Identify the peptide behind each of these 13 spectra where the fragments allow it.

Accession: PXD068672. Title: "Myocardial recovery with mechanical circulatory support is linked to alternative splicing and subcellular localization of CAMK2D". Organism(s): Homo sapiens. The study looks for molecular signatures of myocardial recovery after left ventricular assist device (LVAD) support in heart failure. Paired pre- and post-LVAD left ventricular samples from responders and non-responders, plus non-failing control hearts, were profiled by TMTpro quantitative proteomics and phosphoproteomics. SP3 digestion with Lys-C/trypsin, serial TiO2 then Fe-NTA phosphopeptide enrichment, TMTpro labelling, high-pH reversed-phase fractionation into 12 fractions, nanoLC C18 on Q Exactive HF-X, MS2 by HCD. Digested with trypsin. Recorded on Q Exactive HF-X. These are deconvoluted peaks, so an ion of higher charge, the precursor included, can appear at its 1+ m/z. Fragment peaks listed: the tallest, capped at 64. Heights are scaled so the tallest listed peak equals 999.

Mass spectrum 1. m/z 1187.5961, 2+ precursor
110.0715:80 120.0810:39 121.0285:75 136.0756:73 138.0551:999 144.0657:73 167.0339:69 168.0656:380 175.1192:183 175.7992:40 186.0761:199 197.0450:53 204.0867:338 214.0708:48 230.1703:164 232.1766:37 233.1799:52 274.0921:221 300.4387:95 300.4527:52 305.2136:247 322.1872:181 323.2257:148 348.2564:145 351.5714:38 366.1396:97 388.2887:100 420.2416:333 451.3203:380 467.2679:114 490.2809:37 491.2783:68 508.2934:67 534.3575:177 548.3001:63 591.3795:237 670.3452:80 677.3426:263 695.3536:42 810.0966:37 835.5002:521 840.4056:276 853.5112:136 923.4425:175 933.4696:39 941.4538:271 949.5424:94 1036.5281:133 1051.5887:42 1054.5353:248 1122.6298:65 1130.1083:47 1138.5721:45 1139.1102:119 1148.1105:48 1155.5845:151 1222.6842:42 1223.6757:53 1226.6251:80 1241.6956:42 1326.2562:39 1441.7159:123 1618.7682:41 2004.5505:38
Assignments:
835.5002	y5-H3PO4
451.3203	y1
420.2416	b1
840.4056	b5
941.4538	b6
677.3426	b4
1054.5353	b7
305.2136	intact tag
591.3795	y3-H3PO4
534.3575	y2-H3PO4
923.4425	b6-H2O
1155.5845	b8
1036.5281	b7-H2O
1441.7159	b11
949.5424	y6-H3PO4
1226.6251	b9
136.0756	immonium Y
491.2783	b2
548.3001	b3
1222.6842	y9-H3PO4
933.4696	y5
120.0810	immonium F
Best match: [TMTpro]-DAGEYTITATNPFGT[Phospho]K[TMTpro], 0.99
Modifications: a TMTpro tag on the N-terminus, phosphorylation on T15 and a TMTpro tag on K16

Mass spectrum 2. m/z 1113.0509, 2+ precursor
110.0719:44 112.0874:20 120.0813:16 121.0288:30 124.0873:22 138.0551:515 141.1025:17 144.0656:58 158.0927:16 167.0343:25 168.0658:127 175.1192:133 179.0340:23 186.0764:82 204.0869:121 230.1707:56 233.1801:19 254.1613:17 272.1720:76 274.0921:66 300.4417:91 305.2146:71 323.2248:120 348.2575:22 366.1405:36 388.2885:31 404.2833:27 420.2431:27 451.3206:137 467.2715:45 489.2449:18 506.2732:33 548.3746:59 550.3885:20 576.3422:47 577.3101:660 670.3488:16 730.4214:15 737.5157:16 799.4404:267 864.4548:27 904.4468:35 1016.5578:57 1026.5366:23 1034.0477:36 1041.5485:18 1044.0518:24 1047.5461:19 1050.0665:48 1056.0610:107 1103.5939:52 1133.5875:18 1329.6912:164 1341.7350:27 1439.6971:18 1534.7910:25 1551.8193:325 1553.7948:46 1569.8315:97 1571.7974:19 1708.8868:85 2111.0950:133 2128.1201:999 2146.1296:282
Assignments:
577.3101	y5
799.4404	b5-H2O
175.1192	y1
305.2146	intact tag
576.3422	b2
506.2732	y4
420.2431	b1
112.0874	immonium R-NH3
489.2449	y4-NH3
120.0813	immonium F
158.0927	y1-NH3
730.4214	b4
Best match: [TMTpro]-DRPGSPES[Phospho]PLLDAPFSR, 0.45; or [TMTpro]-DRPGS[Phospho]PESPLLDAPFSR, 0.45

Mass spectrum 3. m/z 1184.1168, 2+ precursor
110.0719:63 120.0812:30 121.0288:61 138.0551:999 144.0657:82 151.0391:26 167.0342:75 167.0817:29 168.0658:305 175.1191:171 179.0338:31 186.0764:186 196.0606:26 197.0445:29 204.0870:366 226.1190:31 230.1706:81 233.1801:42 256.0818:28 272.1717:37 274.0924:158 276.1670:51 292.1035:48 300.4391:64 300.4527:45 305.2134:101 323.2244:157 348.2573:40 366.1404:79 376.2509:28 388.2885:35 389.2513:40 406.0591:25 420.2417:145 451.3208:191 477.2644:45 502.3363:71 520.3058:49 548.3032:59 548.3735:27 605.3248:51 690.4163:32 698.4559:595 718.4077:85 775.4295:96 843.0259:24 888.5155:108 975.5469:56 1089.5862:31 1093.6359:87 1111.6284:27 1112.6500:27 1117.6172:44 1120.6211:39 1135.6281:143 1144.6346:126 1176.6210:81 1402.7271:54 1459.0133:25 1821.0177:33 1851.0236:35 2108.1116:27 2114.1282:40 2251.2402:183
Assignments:
698.4559	y6
175.1191	y1
420.2417	b1
888.5155	b7
305.2134	intact tag
775.4295	b6
1093.6359	y11-H3PO4
718.4077	b5
1176.6210	b11
502.3363	y4
548.3032	b3
975.5469	b8
605.3248	b4
276.1670	y2
520.3058	a3
477.2644	b2
389.2513	y3
690.4163	a5
1089.5862	b10
226.1190	internal PGA
Best match: [TMTpro]-DGAGLGLSGGSPGAST[Phospho]PVLLTR, 0.80; or [TMTpro]-DGAGLGLSGGSPGAS[Phospho]TPVLLTR, 0.20

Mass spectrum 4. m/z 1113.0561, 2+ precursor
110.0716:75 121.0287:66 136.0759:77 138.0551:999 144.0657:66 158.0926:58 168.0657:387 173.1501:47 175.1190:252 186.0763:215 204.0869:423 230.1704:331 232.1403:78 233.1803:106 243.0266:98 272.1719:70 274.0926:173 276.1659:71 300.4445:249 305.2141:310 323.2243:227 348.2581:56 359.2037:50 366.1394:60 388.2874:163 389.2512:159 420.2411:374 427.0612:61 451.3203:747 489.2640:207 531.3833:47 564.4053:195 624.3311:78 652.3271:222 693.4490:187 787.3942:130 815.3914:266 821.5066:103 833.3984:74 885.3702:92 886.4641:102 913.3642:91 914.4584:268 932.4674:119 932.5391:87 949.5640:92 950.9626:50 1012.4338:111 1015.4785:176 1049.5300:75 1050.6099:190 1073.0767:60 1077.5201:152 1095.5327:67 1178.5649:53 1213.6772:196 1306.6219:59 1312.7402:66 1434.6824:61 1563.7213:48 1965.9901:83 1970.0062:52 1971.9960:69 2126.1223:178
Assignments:
451.3203	y1
420.2411	b1
305.2141	intact tag
914.4584	b5-H3PO4
815.3914	b4-H3PO4
652.3271	b3-H3PO4
489.2640	b2-H3PO4
1213.6772	y7
564.4053	y2
1050.6099	y6
693.4490	y3
1077.5201	b6-H3PO4
1012.4338	b5
821.5066	y4
885.3702	a4
949.5640	y5
913.3642	b4
932.5391	y5-NH3
136.0759	immonium Y
1312.7402	y8
1434.6824	b9-H3PO4
1306.6219	b8-H3PO4
1178.5649	b7-H3PO4
1563.7213	b10-H3PO4
Best match: [TMTpro]-DS[Phospho]YYVYTQQELK[TMTpro], 0.99
Modifications: a TMTpro tag on the N-terminus, phosphorylation on S2 and a TMTpro tag on K12

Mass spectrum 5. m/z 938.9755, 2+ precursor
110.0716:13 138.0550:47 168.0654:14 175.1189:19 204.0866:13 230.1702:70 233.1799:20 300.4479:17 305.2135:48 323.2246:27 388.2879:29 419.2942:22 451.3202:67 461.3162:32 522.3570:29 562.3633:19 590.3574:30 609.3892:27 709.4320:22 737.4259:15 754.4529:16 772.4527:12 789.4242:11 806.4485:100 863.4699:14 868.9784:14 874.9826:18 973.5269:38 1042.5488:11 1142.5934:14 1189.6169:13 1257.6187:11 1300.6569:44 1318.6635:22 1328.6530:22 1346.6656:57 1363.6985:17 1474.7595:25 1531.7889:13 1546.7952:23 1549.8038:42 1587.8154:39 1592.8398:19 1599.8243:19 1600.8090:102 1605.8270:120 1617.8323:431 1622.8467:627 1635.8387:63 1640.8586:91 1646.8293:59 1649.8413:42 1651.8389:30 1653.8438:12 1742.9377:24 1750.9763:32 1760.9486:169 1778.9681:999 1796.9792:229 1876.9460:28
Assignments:
806.4485	b4-H3PO4
451.3202	y1
305.2135	intact tag
973.5269	y7
461.3162	b1
590.3574	b2
522.3570	y2
1876.9460	parent
609.3892	y3
1328.6530	b10-H3PO4
709.4320	a3
1318.6635	y10-H3PO4
562.3633	a2
737.4259	b3
863.4699	b5-H3PO4
1189.6169	y9-H3PO4
772.4527	y4
1042.5488	y8-H3PO4
1257.6187	b9-H3PO4
Best match: [TMTpro]-REFS[Phospho]GGSYSAK[TMTpro], 0.85
Modifications: a TMTpro tag on the N-terminus, phosphorylation on S4 and a TMTpro tag on K11

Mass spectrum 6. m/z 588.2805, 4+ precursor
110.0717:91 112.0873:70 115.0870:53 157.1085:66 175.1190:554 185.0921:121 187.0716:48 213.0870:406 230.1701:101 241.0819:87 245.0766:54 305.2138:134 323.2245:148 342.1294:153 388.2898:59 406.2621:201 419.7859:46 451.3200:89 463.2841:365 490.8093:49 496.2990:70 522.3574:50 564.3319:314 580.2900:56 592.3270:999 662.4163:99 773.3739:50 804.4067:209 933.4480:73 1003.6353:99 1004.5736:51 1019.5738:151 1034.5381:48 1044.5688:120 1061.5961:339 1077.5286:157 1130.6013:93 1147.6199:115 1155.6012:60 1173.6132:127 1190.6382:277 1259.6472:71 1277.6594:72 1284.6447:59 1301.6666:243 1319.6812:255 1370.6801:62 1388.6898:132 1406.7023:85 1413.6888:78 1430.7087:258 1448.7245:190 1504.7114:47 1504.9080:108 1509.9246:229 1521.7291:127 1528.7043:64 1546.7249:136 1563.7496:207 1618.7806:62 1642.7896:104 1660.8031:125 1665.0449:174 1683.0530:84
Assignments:
592.3270	b3
175.1190	y1
213.0870	internal PD
463.2841	b2
1061.5961	y9-H3PO4
564.3319	a3
1190.6382	y10-H3PO4
1319.6812	y11-H3PO4
804.4067	b5
1563.7496	y13-H3PO4
406.2621	b1
1448.7245	y12-H3PO4
342.1294	internal EPD
305.2138	intact tag
1660.8031	y14-H3PO4
185.0921	internal PD-CO
933.4480	b6
112.0873	immonium R-NH3
157.1085	y1-H2O
1528.7043	y12-H2O
580.2900	y9++
245.0766	internal DE
1004.5736	y8-H3PO4
187.0716	internal GE
Best match: [TMTpro]-TGEPDEEEGTFRS[Phospho]SIRR, 0.40; or [TMTpro]-TGEPDEEEGTFRSS[Phospho]IRR, 0.35; or [TMTpro]-TGEPDEEEGT[Phospho]FRSSIRR, 0.20

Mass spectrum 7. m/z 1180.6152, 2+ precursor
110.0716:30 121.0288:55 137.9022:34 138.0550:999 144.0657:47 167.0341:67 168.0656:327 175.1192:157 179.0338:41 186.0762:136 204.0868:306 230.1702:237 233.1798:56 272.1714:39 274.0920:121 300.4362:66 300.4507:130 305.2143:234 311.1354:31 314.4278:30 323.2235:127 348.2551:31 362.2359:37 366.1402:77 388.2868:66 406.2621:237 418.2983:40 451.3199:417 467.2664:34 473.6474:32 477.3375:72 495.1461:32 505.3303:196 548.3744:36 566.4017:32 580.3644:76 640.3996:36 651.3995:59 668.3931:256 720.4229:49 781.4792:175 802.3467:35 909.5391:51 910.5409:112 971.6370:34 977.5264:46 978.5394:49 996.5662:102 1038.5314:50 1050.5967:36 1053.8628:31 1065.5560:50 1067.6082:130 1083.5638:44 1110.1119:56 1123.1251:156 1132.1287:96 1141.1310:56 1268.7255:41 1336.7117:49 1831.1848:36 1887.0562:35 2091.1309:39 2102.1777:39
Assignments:
451.3199	y1
668.3931	b3
406.2621	b1
305.2143	intact tag
505.3303	b2
781.4792	b4
1067.6082	b7
996.5662	b6
580.3644	y2
477.3375	a2
651.3995	y3
909.5391	b5
720.4229	y4-H3PO4
640.3996	a3
Best match: [TMTpro]-TVYLQSALSSSTS[Phospho]AEK[TMTpro], 0.70; or [TMTpro]-TVYLQSALS[Phospho]SSTSAEK[TMTpro], 0.10; or [TMTpro]-TVYLQSALSSS[Phospho]TSAEK[TMTpro], 0.05; or [TMTpro]-TVYLQSALSS[Phospho]STSAEK[TMTpro], 0.05

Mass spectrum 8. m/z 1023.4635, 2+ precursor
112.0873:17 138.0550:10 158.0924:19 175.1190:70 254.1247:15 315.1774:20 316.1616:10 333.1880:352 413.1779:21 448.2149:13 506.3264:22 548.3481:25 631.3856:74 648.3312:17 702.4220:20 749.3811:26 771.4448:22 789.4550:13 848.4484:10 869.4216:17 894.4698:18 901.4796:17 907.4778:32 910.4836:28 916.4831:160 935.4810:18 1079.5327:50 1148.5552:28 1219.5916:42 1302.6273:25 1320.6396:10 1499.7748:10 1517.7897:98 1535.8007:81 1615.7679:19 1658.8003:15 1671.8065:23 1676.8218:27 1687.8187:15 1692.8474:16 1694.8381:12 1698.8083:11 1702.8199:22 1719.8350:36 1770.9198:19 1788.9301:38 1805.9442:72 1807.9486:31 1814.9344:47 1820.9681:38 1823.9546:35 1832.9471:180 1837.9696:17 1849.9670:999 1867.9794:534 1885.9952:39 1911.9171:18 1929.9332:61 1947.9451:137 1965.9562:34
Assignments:
333.1880	y3
631.3856	b3-H3PO4
175.1190	y1
1079.5327	y11
1219.5916	y13-H3PO4
1148.5552	y12-H3PO4
749.3811	y7
315.1774	y3-H2O
702.4220	b4-H3PO4
158.0924	y1-NH3
1615.7679	b13-H3PO4
935.4810	y9
112.0873	immonium R-NH3
648.3312	y6
869.4216	b5-H3PO4
448.2149	y4
1320.6396	y14-H3PO4
316.1616	y3-NH3
848.4484	y8
Best match: [TMTpro]-S[Phospho]RTAS[Phospho]GSSVTSLDGTR, 0.65; or [TMTpro]-SRT[Phospho]AS[Phospho]GSSVTSLDGTR, 0.20; or [TMTpro]-S[Phospho]RTASGS[Phospho]SVTSLDGTR, 0.10

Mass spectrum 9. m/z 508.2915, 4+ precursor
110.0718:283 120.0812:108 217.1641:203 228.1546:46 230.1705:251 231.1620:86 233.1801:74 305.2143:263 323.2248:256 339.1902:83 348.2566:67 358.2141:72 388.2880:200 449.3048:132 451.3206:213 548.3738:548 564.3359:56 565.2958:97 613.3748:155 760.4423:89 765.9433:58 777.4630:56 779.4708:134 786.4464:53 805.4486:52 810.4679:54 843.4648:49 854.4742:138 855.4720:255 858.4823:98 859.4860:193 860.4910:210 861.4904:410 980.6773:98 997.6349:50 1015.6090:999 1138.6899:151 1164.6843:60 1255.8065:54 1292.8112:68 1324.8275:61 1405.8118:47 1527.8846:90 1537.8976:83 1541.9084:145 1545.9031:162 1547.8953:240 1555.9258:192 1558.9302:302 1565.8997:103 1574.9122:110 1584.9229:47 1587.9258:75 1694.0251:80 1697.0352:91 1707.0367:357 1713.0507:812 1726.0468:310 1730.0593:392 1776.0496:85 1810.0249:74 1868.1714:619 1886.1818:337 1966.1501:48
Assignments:
548.3738	y2
305.2143	intact tag
451.3206	y1
120.0812	immonium F
980.6773	y3
231.1620	b1++
339.1902	b3-H3PO4++
1324.8275	y6-H3PO4
1255.8065	y5
Best match: [TMTpro]-RM[Oxidation]S[Phospho]FQK[TMTpro]PK[TMTpro], 0.90
Modifications: a TMTpro tag on the N-terminus, oxidation on M2, phosphorylation on S3, a TMTpro tag on K6 and a TMTpro tag on K8

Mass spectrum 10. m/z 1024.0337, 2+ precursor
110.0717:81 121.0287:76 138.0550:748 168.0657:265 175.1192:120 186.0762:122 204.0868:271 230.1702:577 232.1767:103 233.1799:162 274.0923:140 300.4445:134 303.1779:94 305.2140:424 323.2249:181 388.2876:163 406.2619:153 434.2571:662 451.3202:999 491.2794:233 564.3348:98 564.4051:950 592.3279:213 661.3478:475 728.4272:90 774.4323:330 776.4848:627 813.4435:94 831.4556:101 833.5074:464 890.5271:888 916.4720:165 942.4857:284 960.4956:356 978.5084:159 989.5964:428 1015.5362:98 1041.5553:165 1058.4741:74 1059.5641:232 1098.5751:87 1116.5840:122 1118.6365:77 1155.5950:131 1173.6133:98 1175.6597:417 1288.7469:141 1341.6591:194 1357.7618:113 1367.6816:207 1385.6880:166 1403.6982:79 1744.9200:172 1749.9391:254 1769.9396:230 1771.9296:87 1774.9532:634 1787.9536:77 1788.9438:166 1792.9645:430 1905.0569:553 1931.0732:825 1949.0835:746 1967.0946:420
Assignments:
451.3202	y1
564.4051	y2
890.5271	y6
434.2571	b1
776.4848	y4
661.3478	b4-H3PO4
833.5074	y5
989.5964	y7
305.2140	intact tag
1175.6597	y9
960.4956	b7-H3PO4
774.4323	b5-H3PO4
491.2794	b2
1059.5641	b8-H3PO4
592.3279	b3
1385.6880	b12-H3PO4
406.2619	a1
1288.7469	y10
1116.5840	b9-H3PO4
1357.7618	y11-H3PO4
831.4556	b6-H3PO4
1173.6133	b10-H3PO4
564.3348	a3
1118.6365	y8
1058.4741	b7
Best match: [TMTpro]-EGTS[Phospho]LGEVGGPDLK[TMTpro], 0.99
Modifications: a TMTpro tag on the N-terminus, phosphorylation on S4 and a TMTpro tag on K14

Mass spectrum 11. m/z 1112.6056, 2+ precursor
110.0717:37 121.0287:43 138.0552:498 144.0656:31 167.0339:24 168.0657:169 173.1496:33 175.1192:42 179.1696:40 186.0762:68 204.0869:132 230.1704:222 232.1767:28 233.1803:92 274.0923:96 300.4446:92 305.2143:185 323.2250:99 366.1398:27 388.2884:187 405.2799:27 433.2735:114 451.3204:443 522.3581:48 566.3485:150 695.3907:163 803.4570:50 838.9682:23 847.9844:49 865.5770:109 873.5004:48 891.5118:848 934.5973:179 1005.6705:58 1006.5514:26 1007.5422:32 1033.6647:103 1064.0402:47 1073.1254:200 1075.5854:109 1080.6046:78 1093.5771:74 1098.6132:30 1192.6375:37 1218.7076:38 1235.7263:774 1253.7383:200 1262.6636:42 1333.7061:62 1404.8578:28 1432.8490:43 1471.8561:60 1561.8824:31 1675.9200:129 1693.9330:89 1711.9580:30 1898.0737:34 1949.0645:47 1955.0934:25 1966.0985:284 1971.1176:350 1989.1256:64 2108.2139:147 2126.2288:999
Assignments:
891.5118	y5
1235.7263	b6-H3PO4
451.3204	y1
305.2143	intact tag
934.5973	b3-H3PO4
695.3907	y3
566.3485	y2
1675.9200	b10-H3PO4
433.2735	b1
865.5770	b2
1033.6647	b4-H3PO4
1093.5771	y7
1333.7061	b6
873.5004	y5-H2O
1192.6375	y8
405.2799	a1
Best match: [TMTpro]-QK[TMTpro]S[Phospho]VSDPVEDK[TMTpro], 0.99
Modifications: a TMTpro tag on the N-terminus, a TMTpro tag on K2, phosphorylation on S3 and a TMTpro tag on K11

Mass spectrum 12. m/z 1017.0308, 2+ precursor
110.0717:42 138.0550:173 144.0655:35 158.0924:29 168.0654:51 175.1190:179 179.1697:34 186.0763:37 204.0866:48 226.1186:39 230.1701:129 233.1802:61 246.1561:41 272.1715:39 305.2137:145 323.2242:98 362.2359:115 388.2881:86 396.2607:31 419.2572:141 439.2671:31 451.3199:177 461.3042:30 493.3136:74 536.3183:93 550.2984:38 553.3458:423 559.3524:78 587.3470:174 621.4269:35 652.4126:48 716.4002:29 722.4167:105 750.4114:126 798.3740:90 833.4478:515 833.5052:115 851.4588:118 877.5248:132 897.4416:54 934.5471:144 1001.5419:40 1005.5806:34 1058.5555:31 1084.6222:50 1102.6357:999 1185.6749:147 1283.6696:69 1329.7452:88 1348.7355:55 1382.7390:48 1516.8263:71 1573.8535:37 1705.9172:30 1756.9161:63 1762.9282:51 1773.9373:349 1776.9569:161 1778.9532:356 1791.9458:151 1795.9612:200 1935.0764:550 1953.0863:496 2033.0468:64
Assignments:
1102.6357	y11
833.4478	b6-H3PO4
553.3458	y5
175.1190	y1
587.3470	b4
1185.6749	y12-H3PO4
305.2137	intact tag
934.5471	y9
419.2572	b2
877.5248	y8
750.4114	b5
362.2359	b1
722.4167	a5
536.3183	y5-NH3
559.3524	a4
1516.8263	y15-H3PO4
2033.0468	parent
1348.7355	y13-H3PO4
1382.7390	b12-H3PO4
652.4126	y6
246.1561	y2
1001.5419	b8-H3PO4
226.1186	internal PQ
550.2984	internal PAGPQV
1573.8535	y16-H3PO4
1005.5806	y10
1058.5555	b9-H3PO4
439.2671	y8++
158.0924	y1-NH3
Best match: [TMTpro]-GGPAYT[Phospho]PAGPQVPPLAR, 0.99
Modifications: a TMTpro tag on the N-terminus and phosphorylation on T6

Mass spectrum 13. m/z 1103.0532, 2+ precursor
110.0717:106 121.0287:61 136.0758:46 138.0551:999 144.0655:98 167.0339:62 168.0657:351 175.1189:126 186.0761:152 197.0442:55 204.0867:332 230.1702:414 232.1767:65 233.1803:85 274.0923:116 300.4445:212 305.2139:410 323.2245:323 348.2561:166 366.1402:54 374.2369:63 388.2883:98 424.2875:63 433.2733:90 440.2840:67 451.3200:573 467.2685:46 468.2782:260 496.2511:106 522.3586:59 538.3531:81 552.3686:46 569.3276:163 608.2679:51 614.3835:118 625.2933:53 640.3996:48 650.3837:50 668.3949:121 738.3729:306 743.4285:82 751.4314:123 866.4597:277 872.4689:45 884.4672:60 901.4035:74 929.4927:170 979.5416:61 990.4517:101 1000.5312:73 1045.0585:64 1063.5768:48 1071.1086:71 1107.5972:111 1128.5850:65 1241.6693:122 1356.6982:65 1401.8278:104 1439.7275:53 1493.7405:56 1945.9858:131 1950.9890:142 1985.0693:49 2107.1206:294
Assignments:
451.3200	y1
305.2139	intact tag
866.4597	b5-H3PO4
468.2782	b1
929.4927	y5
569.3276	b2
751.4314	b4-H3PO4
1241.6693	y8
668.3949	b3
614.3835	y2
1107.5972	b7-H3PO4
743.4285	y3
1000.5312	y6
440.2840	a1
1128.5850	y7
1356.6982	y9
979.5416	b6-H3PO4
1493.7405	b11-H3PO4
1439.7275	y10-H3PO4
650.3837	b3-H2O
640.3996	a3
136.0758	immonium Y
872.4689	y4
Best match: [TMTpro]-YTVT[Phospho]DLQAGEEYK[TMTpro], 0.99
Modifications: a TMTpro tag on the N-terminus, phosphorylation on T4 and a TMTpro tag on K13